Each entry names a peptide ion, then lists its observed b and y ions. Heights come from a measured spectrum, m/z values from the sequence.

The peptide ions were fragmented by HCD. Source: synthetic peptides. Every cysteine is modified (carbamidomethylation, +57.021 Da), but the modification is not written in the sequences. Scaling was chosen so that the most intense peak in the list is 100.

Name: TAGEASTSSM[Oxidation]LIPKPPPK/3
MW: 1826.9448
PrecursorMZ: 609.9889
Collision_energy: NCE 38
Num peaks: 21
147.113 5 y1
171.113 1 y3 2+
173.092 23 b2
230.114 11 b3
244.166 15 y2
332.213 1 y6 2+
341.218 26 y3
359.156 3 b4
430.193 1 b5
438.271 100 y4
517.225 1 b6
562.331 1 y10 2+
566.366 4 y5
605.847 1 y11 2+
663.419 37 y6
699.887 1 y13 2+
776.503 9 y7
889.587 6 y8
1036.622 1 y9
1123.654 2 y10
1210.686 2 y11

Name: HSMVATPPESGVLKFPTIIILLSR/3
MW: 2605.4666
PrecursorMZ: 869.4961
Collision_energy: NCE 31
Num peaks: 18
175.119 19 y1
225.098 62 b2
356.139 21 b3
455.207 28 b4
526.244 18 b5
627.292 33 b6
791.408 16 b15 2+
942.072 11 y17 2+
990.598 87 y18 2+
1025.672 100 y9
1041.122 20 y19 2+
1076.641 11 y20 2+
1172.740 62 y10
1191.695 18 y22 2+
1193.562 18 b12
1235.211 16 y23 2+
1300.835 21 y11
1306.646 18 b13

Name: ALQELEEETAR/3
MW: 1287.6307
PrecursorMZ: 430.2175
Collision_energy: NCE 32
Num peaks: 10
175.119 100 y1
185.128 75 b2
246.156 43 y2
313.187 47 b3
347.204 42 y3
442.230 53 b4
476.246 47 y4
605.289 65 y5
734.332 16 y6
847.416 14 y7

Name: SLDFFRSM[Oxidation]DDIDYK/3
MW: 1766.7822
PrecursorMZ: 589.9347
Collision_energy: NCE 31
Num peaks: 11
147.113 33 y1
201.123 51 b2
310.176 100 y2
316.150 21 b3
425.203 15 y3
538.287 16 y4
579.758 2 y9 2+
653.293 24 y10 2+
726.827 39 y11 2+
784.340 100 y12 2+
915.376 8 y7

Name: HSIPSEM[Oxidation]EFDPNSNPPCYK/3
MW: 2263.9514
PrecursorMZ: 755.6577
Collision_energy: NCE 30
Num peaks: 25
147.113 7 y1
225.098 17 b2
310.176 6 y2
332.660 13 y5 2+
338.182 27 b3
399.676 2 b7 2+
464.197 6 b8 2+
470.207 2 y3
522.267 5 b5
538.745 32 y9 2+
567.260 19 y4
596.259 2 y10 2+
651.310 18 b6
664.312 100 y5
744.309 5 b13 2+
778.355 12 y6
798.345 15 b7
865.387 19 y7
927.388 27 b8
979.430 7 y8
1074.456 10 b9
1076.483 46 y9
1189.483 37 b10
1191.510 20 y10
1338.578 3 y11

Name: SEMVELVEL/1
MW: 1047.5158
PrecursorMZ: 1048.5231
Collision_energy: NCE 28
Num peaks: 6
217.082 30 b2
348.122 47 b3
447.191 38 b4
576.233 80 b5
689.317 100 b6
788.386 44 b7

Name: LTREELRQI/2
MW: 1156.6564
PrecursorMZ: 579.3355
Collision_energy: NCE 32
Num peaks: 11
215.139 3 b2
371.240 2 b3
416.262 2 y3
449.759 12 b7 2+
500.283 4 b4
513.788 3 b8 2+
522.793 100 y8 2+
529.346 11 y4
629.325 11 b5
742.409 6 b6
787.431 11 y6

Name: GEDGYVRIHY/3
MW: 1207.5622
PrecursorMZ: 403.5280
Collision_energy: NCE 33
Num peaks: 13
182.081 54 y1
187.071 60 b2
294.666 4 y4 2+
319.140 60 y2
344.200 35 y5 2+
425.732 30 y6 2+
432.224 7 y3
454.243 75 y7 2+
511.756 53 y8 2+
588.325 52 y4
687.394 100 y5
850.457 22 y6
907.478 11 y7

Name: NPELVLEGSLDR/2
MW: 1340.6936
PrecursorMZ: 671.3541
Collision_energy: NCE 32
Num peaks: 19
175.119 21 y1
212.103 47 b2
290.146 2 y2
341.146 43 b3
395.209 1 y7 2+
403.230 3 y3
454.230 27 b4
490.262 6 y4
547.283 51 y5
553.298 11 b5
614.333 8 y11 2+
666.382 2 b6
676.326 52 y6
789.410 100 y7
795.425 1 b7
888.479 78 y8
1001.563 50 y9
1130.605 17 y10
1227.658 1 y11

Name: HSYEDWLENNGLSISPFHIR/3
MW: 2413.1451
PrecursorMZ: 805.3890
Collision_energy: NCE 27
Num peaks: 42
175.119 11 y1
225.098 16 b2
288.203 9 y2
335.195 17 y5 2+
378.711 22 y6 2+
388.162 4 b3
409.659 4 b6 2+
425.262 6 y3
435.253 6 y7 2+
466.201 8 b7 2+
478.769 18 y8 2+
517.204 6 b4
535.311 5 y9 2+
563.822 7 y10 2+
572.330 3 y4
587.744 3 b9 2+
620.844 7 y11 2+
632.231 11 b5
644.765 8 b10 2+
669.383 57 y5
673.276 70 b11 2+
677.865 8 y12 2+
742.386 5 y13 2+
756.415 77 y6
773.334 8 b13 2+
818.310 28 b6
869.499 36 y7
873.392 4 b15 2+
931.394 31 b7
949.481 4 y16 2+
956.531 100 y8
1060.437 23 b8
1069.615 10 y9
1095.534 14 y18 2+
1126.637 15 y10
1139.050 11 y19 2+
1174.480 11 b9
1240.680 5 y11
1288.523 4 b10
1345.544 23 b11
1354.723 6 y12
1458.628 4 b12

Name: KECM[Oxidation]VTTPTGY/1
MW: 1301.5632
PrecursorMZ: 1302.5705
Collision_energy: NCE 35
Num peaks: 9
258.145 14 b2
340.150 14 y3
418.175 34 b3
437.203 100 y4
538.251 30 y5
565.211 24 b4
664.279 61 b5
765.327 41 b6
866.375 65 b7

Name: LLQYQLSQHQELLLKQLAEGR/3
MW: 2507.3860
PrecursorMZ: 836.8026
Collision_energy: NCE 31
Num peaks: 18
175.119 29 y1
181.095 10 y3 2+
227.175 37 b2
232.140 18 y2
355.234 41 b3
401.233 10 y7 2+
518.297 12 b4
545.304 19 y5
620.328 12 b10 2+
673.363 59 y6
684.849 12 b11 2+
767.939 34 y13 2+
801.458 41 y7
875.484 76 y15 2+
932.026 54 y16 2+
996.055 36 y17 2+
1077.587 100 y18 2+
1141.616 51 y19 2+

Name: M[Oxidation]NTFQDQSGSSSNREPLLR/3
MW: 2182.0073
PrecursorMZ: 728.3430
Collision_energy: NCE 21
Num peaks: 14
262.086 63 b2
363.133 33 b3
510.202 14 b4
536.299 13 y9 2+
608.326 25 y11 2+
638.260 8 b5
651.842 39 y12 2+
715.871 29 y13 2+
773.384 63 y14 2+
837.414 94 y15 2+
881.346 7 b7
910.948 100 y16 2+
961.472 73 y17 2+
1018.493 20 y18 2+

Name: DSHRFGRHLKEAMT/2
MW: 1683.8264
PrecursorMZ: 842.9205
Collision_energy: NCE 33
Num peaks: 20
120.066 1 y1
340.125 2 b3
496.226 5 b4
497.242 2 b8 2+
553.784 3 b9 2+
579.281 5 y5
617.831 9 b10 2+
673.362 7 y11 2+
682.353 17 b11 2+
692.365 2 y6
717.871 7 b12 2+
741.891 7 y12 2+
783.391 20 b13 2+
785.407 100 y13 2+
829.424 6 y7
856.417 4 b7
993.476 1 b8
1042.546 2 y9
1106.560 2 b9
1189.615 5 y10